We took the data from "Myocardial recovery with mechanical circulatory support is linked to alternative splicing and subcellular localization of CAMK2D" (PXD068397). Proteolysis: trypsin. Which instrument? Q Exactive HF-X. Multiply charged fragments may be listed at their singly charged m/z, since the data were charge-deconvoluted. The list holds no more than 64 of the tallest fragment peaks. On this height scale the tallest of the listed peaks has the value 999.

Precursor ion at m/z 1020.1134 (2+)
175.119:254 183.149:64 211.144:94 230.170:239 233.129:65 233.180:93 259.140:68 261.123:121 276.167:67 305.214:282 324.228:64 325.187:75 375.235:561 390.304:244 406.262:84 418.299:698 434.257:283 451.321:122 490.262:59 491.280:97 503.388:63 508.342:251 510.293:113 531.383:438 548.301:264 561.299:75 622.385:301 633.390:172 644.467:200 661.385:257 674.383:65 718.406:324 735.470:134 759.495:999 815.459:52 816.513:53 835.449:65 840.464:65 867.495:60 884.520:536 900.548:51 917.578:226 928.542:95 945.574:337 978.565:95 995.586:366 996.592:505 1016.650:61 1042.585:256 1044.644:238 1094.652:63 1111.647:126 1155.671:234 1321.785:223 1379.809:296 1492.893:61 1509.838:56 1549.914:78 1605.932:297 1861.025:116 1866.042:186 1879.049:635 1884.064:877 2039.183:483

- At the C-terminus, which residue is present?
  K (lysine).

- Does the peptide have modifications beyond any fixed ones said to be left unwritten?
  Yes, a TMTpro tag on the N-terminus and a TMTpro tag on K12.

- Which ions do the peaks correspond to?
  cleaved tag = 305.214; a1 = 390.304; b1 = 418.299; y1 = 451.321; a2 = 503.388; y2 = 508.342; b2 = 531.383; y3 = 622.385; b3 = 644.467; y4 = 735.470; b4 = 759.495; a5 = 917.578; b5 = 945.574; y6-NH3 = 978.565; y6 = 995.586; a6 = 1016.650; b6 = 1044.644; y7 = 1094.652

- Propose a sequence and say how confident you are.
  (+304.21)-LILDWVPYINGK(+304.21) [99%]

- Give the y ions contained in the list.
  y1, y2, y3, y4, y6 and y7.